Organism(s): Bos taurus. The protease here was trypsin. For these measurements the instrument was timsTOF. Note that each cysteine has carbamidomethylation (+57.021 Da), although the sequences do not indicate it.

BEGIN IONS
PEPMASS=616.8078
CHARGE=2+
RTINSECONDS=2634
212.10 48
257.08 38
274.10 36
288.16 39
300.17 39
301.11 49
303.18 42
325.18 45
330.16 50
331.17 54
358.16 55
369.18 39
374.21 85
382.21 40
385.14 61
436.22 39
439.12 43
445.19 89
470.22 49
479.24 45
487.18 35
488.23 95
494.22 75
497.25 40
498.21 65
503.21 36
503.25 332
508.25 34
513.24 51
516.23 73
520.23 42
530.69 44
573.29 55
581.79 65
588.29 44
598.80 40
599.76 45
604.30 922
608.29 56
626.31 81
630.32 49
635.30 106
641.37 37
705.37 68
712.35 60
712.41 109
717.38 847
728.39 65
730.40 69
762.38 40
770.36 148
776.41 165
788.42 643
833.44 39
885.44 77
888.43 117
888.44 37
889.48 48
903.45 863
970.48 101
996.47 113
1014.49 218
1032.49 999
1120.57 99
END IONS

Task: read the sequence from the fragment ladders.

Precursor m/z = 616.8078, charge = 2+, neutral mass = 1231.601 Da.

y series | from C-terminus | start H2O + H+ (19.018):
y2 303.18: +284.16 = a gap, perhaps Q + R
y3 374.21: +71.03 = A
y4 503.25: +129.04 = E
y5 604.30: +101.05 = T
y6 717.38: +113.08 = L/I
y7 788.42: +71.04 = A
y8 903.45: +115.03 = D
y9 1032.49: +129.04 = E
Whole peptide (MH+) minus the last y ion: 200.12 = a gap, perhaps L/I + S, or T + V

b ions, from the N-terminus, starting at a proton (1.007):
b? 330.16: +329.15 = a stretch of undetermined residues
b? 445.19: +115.03 = D
b? 516.23: +71.04 = A

Partial sequence: <200.12>EDALTEA<284.16>. Each L may be isoleucine.

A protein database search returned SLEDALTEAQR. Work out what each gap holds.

200.12 Da is SL, whose residues add up to 200.116.
284.16 Da is QR, whose residues add up to 284.160.
Calculated mass 1231.604 Da; observed 1231.601 Da.

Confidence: 99%
Peak annotations:
- 303.18: y2
- 330.16: b3
- 358.16: LED internal
- 374.21: y3
- 445.19: b4
- 488.23: a5
- 498.21: b5-H2O
- 503.25: y4
- 516.23: b5
- 573.29: y10++
- 604.30: y5
- 608.29: p-NH3++
- 712.35: b7-H2O
- 717.38: y6
- 788.42: y7
- 885.44: y8-H2O
- 903.45: y8
- 1014.49: y9-H2O
- 1032.49: y9